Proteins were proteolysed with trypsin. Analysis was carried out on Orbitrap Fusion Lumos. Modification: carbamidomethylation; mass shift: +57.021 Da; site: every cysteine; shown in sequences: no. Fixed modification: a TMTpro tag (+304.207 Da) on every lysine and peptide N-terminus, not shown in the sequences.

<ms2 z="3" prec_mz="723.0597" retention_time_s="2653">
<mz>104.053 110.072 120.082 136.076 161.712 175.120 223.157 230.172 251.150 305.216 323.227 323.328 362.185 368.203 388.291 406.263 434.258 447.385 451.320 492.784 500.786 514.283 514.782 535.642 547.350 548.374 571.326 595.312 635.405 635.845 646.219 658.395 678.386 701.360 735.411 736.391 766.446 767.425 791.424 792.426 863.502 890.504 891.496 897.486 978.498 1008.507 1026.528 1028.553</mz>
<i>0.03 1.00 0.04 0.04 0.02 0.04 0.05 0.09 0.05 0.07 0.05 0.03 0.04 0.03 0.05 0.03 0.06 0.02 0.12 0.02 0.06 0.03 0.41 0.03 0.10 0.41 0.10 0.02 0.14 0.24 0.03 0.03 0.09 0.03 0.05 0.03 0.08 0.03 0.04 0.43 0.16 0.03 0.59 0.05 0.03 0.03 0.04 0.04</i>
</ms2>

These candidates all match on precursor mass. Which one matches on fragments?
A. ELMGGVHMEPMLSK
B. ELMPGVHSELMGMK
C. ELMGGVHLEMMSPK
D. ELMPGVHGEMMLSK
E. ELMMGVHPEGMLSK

C: ELMGGVHLEMMSPK. How many b and y ions does each candidate match? 9 for A, 4 for B, 17 for C, 4 for D and 4 for E.

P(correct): 99%
Ion assignments: 104.053 [imm M], 110.072 [imm H], 223.157 [internal-HL-CO], 251.150 [internal-HL], 305.216 [tag ion], 406.263 [a1], 434.258 [b1], 451.320 [y1], 514.782 [b7^2], 547.350 [b2], 548.374 [y2], 571.326 [b8^2], 635.405 [y3], 635.845 [b9^2], 678.386 [b3], 701.360 [b10^2], 735.411 [b4], 736.391 [y11-H2O^2], 766.446 [y4], 792.426 [b5], 863.502 [a6], 891.496 [b6], 897.486 [y5], 1008.507 [y6-H2O], 1026.528 [y6], 1028.553 [b7]